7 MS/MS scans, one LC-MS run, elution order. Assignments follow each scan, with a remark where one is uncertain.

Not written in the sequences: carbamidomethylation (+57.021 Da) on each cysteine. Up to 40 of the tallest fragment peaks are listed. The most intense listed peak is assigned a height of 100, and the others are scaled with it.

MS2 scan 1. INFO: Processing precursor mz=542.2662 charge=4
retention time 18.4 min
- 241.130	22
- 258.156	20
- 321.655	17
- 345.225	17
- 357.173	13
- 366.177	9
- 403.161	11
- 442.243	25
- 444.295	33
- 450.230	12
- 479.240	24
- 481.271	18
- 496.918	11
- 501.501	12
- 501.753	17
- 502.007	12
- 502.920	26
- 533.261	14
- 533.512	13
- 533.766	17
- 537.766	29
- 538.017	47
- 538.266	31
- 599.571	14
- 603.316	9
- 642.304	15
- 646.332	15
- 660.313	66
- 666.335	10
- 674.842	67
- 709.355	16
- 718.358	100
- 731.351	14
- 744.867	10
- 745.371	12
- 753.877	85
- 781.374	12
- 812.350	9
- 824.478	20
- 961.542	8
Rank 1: TRPSW[Dioxidation]ASGSNEHGSHVVGLR
Certainty: highly likely, 90%
Monoisotopic mass: 2165.0362 Da
Precursor mass error: -0.2 ppm
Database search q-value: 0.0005
Annotated peaks: 241.130 [b2-NH3] | 258.156 [b2] | 321.655 [b5-H2O++] | 345.225 [y3] | 357.173 [b6-H2O++] | 366.177 [b6++] | 403.161 [internal-PSW[Dioxidation]] | 442.243 [b4] | 444.295 [y4] | 450.230 [y13+++] | 479.240 [y14+++] | 481.271 [y9++] | 502.920 [y15+++] | 537.766 [precursor-H2O++++] | 538.017 [precursor-NH3++++] | 538.266 [precursor-NH3++++ M+1] | 642.304 [b5-H2O] | 646.332 [y12++] | 660.313 [b5] | 666.335 [y13-NH3++] | 674.842 [y13++] | 709.355 [y14-H2O++] | 718.358 [y14++] | 731.351 [b6] | 744.867 [y15-H2O++] | 745.371 [y15-NH3++] | 753.877 [y15++] | 812.350 [b15++] | 824.478 [y8] | 961.542 [y9]

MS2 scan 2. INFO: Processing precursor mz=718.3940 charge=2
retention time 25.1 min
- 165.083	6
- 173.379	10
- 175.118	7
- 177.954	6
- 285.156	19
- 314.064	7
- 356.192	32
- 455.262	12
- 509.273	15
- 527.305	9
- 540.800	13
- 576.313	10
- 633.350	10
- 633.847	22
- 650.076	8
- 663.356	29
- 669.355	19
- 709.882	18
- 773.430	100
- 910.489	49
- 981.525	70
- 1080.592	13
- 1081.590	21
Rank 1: VANAVAHPSIVW[Oxidation]R
Certainty: about even, 60%
Lower-ranked matches: VANAVAHP[Oxidation]SIVWR (less likely, 10%); anything else (less likely, 30%)
The fragments leave the site open.
Annotated peaks (first sequence): 175.118 [y1] | 285.156 [b3] | 356.192 [b4] | 455.262 [b5] | 509.273 [b6-NH3] | 540.800 [y9++] | 576.313 [y10++] | 663.356 [b7] | 709.882 [precursor-NH3++] | 773.430 [y6] | 910.489 [y7] | 981.525 [y8] | 1080.592 [y9]

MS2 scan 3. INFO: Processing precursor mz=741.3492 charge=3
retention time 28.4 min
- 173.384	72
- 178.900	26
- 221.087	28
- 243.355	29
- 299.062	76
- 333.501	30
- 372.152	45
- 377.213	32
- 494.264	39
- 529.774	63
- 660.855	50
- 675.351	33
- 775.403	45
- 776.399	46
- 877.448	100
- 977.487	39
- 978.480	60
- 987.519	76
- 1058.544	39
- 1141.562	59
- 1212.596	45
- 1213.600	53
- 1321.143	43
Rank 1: ADANPDVNNVAYTTTSNQ[Deamidated]LGR
Certainty: about even, 45%
Lower-ranked matches: ADANPDVNNVAYTTTSN[Deamidated]QLGR (about even, 40%); anything else (less likely, 15%)
The fragments leave the site open.
Annotated peaks (first sequence): 372.152 [b4] | 675.351 [y6] | 776.399 [y7] | 877.448 [y8] | 1141.562 [y10] | 1212.596 [y11] | 1213.600 [y11 M+1]

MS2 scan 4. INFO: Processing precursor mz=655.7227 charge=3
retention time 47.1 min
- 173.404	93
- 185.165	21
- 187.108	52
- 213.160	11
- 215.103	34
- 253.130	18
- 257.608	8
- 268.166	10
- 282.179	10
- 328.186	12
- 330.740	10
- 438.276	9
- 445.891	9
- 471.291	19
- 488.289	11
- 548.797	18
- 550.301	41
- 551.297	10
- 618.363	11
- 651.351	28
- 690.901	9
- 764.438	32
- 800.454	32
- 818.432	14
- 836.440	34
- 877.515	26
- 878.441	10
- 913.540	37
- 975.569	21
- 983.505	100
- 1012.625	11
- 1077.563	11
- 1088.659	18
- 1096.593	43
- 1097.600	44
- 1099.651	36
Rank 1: GPIVAPQLQAIILTPLSPH
Certainty: highly likely, 90%
Monoisotopic mass: 1964.1459 Da
Precursor mass error: +0.2 ppm
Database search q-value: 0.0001
Annotated peaks: 253.130 [y2] | 268.166 [b3] | 438.276 [b5] | 550.301 [y5] | 651.351 [y6] | 764.438 [y7] | 877.515 [y8] | 975.569 [b10] | 1088.659 [b11]

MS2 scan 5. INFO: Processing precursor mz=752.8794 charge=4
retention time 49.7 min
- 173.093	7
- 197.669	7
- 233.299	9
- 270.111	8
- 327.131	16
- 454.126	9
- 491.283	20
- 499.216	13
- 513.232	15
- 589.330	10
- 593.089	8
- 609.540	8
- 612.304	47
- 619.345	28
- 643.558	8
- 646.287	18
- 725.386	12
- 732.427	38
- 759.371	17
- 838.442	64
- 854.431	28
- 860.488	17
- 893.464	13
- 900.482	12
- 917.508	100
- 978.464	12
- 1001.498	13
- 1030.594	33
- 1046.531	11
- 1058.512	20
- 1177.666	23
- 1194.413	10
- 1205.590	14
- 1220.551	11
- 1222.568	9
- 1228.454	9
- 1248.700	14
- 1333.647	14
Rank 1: ATN[Deamidated]PGAVLEFGFQPNDTAFLGQLQSSGIK
Certainty: highly likely, 95%
Monoisotopic mass: 3007.4927 Da
Precursor mass error: -1.4 ppm
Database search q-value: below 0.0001
Annotated peaks: 173.093 [b2] | 270.111 [b3-H2O] | 327.131 [internal-PND] | 491.283 [y5] | 499.216 [internal-PNDTA] | 513.232 [b6] | 589.330 [y11++] | 612.304 [b7] | 619.345 [y6] | 646.287 [internal-PNDTAF] | 725.386 [b8] | 732.427 [y7] | 838.442 [y16++] | 854.431 [b9] | 860.488 [y8] | 893.464 [y17-H2O++] | 900.482 [y9-NH3] | 917.508 [y9] | 1001.498 [b10] | 1030.594 [y10] | 1058.512 [b11] | 1177.666 [y11] | 1205.590 [b12] | 1248.700 [y12] | 1333.647 [b13]

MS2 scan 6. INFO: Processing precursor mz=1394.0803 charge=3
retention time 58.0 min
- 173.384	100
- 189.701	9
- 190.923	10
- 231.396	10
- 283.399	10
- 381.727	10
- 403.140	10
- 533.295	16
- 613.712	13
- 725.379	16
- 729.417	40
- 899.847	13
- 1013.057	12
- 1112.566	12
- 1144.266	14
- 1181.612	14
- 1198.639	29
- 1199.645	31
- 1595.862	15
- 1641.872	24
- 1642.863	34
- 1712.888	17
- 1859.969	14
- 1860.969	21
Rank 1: LTELLKQDQ[Deamidated]GAPLSVAEQVVSIFAGTNGLLDELPVADVTK
Certainty: less likely, 30%
Lower-ranked matches: LTELLKQ[Deamidated]DQGAPLSVAEQVVSIFAGTNGLLDELPVADVTK (less likely, 30%); anything else (about even, 40%)
Annotated peaks (first sequence): 533.295 [y5] | 729.417 [y7] | 1181.612 [b11-NH3] | 1198.639 [b11] | 1199.645 [y11] | 1641.872 [y16] | 1642.863 [y16 M+1] | 1712.888 [y17] | 1859.969 [y18] | 1860.969 [y18 M+1]

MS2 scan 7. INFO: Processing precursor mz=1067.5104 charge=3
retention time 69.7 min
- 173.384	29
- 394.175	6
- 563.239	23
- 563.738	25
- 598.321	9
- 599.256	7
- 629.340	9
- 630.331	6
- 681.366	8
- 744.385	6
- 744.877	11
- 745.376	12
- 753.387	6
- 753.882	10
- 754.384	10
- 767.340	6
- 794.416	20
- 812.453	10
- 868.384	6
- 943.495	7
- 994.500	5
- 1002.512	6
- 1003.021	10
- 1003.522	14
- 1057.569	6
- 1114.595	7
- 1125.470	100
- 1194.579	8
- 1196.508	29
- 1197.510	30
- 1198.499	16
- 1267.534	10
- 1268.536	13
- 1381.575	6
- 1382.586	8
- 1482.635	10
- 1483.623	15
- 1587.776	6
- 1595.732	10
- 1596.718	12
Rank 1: Q[Deamidated]AGINITLSSASFNTVITNAAPCTSSQASCK
Certainty: more likely than not, 65%
Lower-ranked matches: QAGIN[Deamidated]ITLSSASFNTVITNAAPCTSSQASCK (less likely, 20%); anything else (less likely, 15%)
The fragments leave the site open.
Annotated peaks (first sequence): 394.175 [y3] | 563.239 [y10++] | 563.738 [y10++ M+1] | 598.321 [b6] | 681.366 [b7-H2O] | 767.340 [y7] | 812.453 [b8] | 868.384 [y8] | 1057.569 [b11] | 1125.470 [y10] | 1196.508 [y11] | 1197.510 [y11 M+1] | 1267.534 [y12] | 1268.536 [y12 M+1] | 1381.575 [y13] | 1382.586 [y13 M+1] | 1482.635 [y14] | 1595.732 [y15]

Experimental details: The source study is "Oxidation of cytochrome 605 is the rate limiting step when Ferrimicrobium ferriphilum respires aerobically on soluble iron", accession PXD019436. The biological source of the sample is Ferrimicrobium acidiphilum DSM 19497. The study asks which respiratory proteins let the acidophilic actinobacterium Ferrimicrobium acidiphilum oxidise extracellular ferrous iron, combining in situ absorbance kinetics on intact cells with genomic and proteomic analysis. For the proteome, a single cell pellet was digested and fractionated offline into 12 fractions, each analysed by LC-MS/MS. Sample conditions: strain: DSM 19497; material: cells. The protease here was trypsin. MS/MS on Orbitrap Fusion, fragmentation by HCD.